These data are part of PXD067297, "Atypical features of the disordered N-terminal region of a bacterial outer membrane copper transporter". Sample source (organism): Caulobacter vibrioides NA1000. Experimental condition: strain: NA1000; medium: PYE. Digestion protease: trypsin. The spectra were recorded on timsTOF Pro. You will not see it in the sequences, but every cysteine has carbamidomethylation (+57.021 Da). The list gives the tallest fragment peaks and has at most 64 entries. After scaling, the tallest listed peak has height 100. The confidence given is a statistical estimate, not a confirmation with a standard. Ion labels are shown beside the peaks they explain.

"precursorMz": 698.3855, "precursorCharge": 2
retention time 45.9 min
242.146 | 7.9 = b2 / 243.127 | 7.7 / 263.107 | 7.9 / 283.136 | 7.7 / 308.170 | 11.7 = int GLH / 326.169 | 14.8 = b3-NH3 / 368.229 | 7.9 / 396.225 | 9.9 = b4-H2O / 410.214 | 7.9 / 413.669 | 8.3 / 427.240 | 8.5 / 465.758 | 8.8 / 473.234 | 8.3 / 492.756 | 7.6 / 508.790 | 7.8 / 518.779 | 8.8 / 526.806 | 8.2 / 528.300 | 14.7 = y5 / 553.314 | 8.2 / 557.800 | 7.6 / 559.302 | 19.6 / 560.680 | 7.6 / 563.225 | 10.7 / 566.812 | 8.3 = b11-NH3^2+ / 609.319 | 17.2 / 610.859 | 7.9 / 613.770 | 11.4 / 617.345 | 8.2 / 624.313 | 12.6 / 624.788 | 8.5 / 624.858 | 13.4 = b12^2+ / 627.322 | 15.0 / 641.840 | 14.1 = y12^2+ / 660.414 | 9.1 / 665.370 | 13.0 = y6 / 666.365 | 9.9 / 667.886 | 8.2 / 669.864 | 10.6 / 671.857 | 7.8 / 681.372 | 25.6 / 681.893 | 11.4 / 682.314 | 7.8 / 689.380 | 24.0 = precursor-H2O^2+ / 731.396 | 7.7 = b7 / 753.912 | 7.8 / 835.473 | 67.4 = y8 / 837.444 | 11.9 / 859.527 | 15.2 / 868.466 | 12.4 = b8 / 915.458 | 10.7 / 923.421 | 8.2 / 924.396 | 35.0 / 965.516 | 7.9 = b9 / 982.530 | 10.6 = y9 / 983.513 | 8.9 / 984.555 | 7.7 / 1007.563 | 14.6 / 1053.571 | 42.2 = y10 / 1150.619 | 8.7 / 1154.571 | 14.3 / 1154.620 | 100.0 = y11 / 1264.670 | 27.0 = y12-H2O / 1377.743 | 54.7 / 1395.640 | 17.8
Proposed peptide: LQTAFGLHPLAVE - confident, 99%
Elemental formula: C65H102N16O18; Matched intensity: 43%; Backbone bonds with an ion: 9 of 12; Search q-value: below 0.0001; Protein's organism: Caulobacter vibrioides; Measured neutral mass: 1394.756 Da; Specificity: one end was not made by the enzyme